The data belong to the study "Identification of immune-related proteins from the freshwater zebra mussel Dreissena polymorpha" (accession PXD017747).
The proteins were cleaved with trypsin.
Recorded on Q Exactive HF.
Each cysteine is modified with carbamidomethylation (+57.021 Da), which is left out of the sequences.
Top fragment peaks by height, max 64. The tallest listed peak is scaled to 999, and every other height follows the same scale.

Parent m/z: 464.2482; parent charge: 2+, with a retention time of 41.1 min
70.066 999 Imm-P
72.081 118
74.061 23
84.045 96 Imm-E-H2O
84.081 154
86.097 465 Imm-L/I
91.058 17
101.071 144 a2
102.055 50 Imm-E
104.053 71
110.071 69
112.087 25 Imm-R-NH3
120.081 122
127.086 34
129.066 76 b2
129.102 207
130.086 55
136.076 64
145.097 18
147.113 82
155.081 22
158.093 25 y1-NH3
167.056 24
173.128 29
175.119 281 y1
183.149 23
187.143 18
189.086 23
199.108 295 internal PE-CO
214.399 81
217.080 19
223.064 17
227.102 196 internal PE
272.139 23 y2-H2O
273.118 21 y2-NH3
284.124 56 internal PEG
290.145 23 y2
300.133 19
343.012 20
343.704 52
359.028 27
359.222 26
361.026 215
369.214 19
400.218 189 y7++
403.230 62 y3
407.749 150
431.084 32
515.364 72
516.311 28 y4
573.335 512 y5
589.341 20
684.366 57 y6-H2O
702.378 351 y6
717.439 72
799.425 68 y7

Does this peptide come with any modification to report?
No modification to report.

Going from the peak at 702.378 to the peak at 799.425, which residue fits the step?
The residue matching the gap of 97.047 is proline (P), residue mass 97.053.

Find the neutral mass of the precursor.
In daltons, 926.482, from (m/z − 1.00728) × 2.

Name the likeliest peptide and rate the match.
GAPEGLLDR 99%

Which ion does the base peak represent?
The signal at m/z 70.066 corresponds to Imm-P, namely the immonium ion of proline.

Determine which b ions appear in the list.
b2.

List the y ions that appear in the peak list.
y1, y2, y3, y4, y5, y6 and y7.